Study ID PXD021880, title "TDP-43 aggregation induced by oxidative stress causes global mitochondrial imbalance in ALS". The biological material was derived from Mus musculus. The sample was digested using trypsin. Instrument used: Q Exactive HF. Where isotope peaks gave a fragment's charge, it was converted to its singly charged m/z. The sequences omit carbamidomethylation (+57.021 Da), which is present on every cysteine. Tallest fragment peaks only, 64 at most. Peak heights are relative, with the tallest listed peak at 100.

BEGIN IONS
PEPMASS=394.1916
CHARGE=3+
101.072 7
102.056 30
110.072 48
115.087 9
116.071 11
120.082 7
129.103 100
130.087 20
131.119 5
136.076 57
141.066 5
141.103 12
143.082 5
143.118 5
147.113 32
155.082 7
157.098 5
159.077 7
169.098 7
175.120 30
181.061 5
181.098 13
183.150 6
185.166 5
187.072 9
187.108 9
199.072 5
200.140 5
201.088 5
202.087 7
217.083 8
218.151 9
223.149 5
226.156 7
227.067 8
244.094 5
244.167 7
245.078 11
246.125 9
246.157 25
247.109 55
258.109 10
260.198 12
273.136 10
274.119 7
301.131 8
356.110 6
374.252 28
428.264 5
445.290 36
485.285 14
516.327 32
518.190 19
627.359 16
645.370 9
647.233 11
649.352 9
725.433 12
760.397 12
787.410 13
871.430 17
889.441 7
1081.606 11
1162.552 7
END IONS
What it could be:
#1 QYEDEAAKAR (99%)
Formula: C49H77N15O19 | Mass error: +0.8 ppm | Bonds covered: 8 of 9 | Protein's organism: Mus musculus | Neutral mass: 1179.553 Da | Order not fixed by the main ion series: Q1-Y2
Marked peaks: 175.120: y1, 246.157: y2, 374.252: y3, 445.290: y4, 223.149: y4++, 516.327: y5, 645.370: y6, 760.397: y7, 889.441: y8, 428.264: y4-NH3, 627.359: y6-H2O, 871.430: y8-H2O, 274.119: b2-H2O, 518.190: b4-H2O, 647.233: b5-H2O, 101.072: a1, 102.056: Imm-E, 136.076: Imm-Y